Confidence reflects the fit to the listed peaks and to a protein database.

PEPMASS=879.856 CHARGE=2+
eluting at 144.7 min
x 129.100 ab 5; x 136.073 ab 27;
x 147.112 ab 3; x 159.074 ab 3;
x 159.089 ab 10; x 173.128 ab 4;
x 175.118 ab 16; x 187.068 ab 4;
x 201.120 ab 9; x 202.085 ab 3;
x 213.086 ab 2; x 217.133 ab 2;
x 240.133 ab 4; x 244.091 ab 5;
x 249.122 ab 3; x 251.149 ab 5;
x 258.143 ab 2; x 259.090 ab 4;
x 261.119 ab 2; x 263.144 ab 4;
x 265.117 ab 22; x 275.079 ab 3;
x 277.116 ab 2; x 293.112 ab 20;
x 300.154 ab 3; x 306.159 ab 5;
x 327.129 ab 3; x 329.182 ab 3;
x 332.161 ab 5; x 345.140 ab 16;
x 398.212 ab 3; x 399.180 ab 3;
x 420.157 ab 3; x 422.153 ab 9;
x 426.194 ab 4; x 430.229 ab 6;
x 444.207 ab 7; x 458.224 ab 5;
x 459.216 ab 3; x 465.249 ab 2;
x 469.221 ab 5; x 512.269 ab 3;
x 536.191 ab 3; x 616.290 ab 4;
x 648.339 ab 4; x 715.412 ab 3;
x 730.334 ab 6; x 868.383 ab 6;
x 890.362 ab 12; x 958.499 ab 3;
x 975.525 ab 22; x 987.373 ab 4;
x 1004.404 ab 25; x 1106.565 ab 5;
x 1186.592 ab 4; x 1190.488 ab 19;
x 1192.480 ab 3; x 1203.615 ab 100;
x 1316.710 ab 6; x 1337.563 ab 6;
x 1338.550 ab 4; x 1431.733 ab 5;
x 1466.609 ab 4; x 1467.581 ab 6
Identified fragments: y1 175.118 | y2 306.159 | y3 469.221 | y4 616.290 | y5 730.334 | y6 890.362 | y7 1004.404 | y8 1190.488 | y9 1337.563 | y10 1466.609 | b2 293.112 | b3 422.153 | y7-NH3 987.373 | a2 265.117 | NC[Carbamidomethyl]NF internal 536.191 | immonium Y 136.073 | immonium W 159.089
Peptide matches:
- YEEFWNC[Carbamidomethyl]NFYMR - confident
Mods: carbamidomethylation on C7; Cleavages seen: 10 of 11; Residues the ladder does not order: Y1-E2

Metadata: In terms of species, the sample is from Schistosoma mansoni. Experimental condition: material: male posterior third (back end); time: adult, 45 days after mouse infection; sex: male. Peptides were generated by digestion with trypsin.